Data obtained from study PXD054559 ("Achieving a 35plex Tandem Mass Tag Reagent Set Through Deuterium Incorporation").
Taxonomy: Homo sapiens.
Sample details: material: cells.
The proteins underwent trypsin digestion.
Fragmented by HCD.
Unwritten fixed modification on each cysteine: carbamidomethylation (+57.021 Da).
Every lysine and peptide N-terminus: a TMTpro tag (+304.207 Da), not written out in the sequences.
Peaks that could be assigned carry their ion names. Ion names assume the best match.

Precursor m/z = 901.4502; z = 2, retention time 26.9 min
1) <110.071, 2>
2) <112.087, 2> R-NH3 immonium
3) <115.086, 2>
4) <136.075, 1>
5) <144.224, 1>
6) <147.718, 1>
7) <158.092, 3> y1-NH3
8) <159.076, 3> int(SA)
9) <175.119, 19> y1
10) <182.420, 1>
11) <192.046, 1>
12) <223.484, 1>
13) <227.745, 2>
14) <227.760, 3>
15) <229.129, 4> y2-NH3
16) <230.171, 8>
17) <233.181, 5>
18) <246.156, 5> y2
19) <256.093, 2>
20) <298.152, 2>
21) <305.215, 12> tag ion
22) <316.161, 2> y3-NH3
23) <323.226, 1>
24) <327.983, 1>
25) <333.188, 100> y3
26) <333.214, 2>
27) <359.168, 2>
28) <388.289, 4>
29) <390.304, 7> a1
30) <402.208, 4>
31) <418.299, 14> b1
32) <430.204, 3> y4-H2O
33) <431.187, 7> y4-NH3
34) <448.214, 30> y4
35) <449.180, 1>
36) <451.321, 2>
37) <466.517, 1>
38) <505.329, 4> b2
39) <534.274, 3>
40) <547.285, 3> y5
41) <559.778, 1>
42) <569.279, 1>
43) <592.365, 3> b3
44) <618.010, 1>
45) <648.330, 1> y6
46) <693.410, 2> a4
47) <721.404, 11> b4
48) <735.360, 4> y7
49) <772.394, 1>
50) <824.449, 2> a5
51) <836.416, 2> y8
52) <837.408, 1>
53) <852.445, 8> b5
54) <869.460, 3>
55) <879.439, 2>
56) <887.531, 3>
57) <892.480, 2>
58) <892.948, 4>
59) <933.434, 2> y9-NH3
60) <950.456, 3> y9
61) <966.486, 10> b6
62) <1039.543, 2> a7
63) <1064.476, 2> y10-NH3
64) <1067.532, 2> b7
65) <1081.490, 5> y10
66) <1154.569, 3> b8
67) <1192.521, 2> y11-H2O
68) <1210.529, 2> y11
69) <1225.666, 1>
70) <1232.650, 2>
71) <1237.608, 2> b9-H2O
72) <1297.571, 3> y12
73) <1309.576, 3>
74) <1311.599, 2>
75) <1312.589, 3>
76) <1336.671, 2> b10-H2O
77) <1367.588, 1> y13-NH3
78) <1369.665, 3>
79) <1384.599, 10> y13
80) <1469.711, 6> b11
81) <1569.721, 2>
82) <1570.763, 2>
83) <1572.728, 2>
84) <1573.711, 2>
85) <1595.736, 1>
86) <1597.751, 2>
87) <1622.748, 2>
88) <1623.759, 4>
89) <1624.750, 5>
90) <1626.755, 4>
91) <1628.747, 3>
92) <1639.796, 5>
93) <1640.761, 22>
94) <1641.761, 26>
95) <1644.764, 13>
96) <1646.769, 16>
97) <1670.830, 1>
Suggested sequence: LSSEMNTSTVN(deam)SAR
How sure: very strong, 99%
Next best: n/a
Precursor error: +0.6 ppm | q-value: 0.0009 | Protein's organism: Homo sapiens | Measured neutral mass: 1800.886 Da | Order taken from the database: none